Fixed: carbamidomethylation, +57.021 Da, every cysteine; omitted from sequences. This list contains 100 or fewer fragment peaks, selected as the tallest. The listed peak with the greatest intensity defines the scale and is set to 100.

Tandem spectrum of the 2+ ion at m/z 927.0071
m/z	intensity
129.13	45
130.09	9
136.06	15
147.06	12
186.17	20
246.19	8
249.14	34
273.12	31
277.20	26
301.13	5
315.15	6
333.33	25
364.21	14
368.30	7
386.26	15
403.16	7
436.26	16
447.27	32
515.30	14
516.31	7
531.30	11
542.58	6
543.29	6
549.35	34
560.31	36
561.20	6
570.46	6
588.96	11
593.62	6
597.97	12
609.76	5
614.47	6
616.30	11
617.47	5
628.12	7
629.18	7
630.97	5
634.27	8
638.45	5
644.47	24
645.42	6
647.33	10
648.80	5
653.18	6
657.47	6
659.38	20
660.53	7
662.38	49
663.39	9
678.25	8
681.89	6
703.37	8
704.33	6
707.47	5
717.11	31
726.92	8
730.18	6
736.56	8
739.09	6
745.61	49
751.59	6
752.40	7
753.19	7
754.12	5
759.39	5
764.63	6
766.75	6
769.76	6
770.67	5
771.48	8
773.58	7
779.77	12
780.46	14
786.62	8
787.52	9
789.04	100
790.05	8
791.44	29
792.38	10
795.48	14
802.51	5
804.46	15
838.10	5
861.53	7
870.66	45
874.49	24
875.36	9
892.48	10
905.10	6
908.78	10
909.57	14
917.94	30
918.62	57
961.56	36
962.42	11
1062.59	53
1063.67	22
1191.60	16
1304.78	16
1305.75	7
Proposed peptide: IYSGKLETSSQVLNSVK
Probability correct: 99%
Next best: none in contention
Mods: none
Calculated mass: 1851.9942 Da
Cleavages seen: 15 of 16
Source protein: Elongation factor G (fusA, A0A147J999)
Order not fixed by the main ion series: none
Matched peaks:
m/z 789.04: y15^2
m/z 1062.59: y10
m/z 745.61: y14^2
m/z 662.38: b6
m/z 870.66: y16^2
m/z 129.13: y1-18
m/z 560.31: y5
m/z 961.56: y9
m/z 249.14: a2
m/z 549.35: b5
m/z 447.27: y4
m/z 717.11: y13^2
m/z 917.94: prec-18^2
m/z 791.44: b7
m/z 277.20: b2
m/z 333.33: y3
m/z 644.47: b6-18
m/z 874.49: y8 or b8-18
m/z 1063.67: y10 isotope
m/z 659.38: y6
m/z 1304.78: y12
m/z 1191.60: y11
m/z 136.06: imm. Y
m/z 804.46: b15^2
m/z 364.21: b3
m/z 147.06: y1
m/z 597.97: b11^2
m/z 962.42: y9 isotope
m/z 531.30: b5-18
m/z 892.48: b8
m/z 647.33: b12^2
m/z 792.38: b7 isotope
m/z 663.39: b6 isotope
m/z 787.52: y7
m/z 246.19: y2
m/z 736.56: y14-18^2
m/z 403.16: b4-18
m/z 1305.75: y12 isotope
m/z 660.53: y6 isotope
m/z 773.58: b7-18
m/z 543.29: y5-17
m/z 315.15: y3-18
m/z 561.20: y5 isotope

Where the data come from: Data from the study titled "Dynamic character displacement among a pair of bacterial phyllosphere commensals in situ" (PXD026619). Species listed for the study: Rhizobium sp. Leaf68 and Sphingomonas sp. Leaf257. Proteolysis: trypsin. These are HCD spectra acquired on Orbitrap Fusion. The fragment scans are low resolution (about ±0.5 m/z).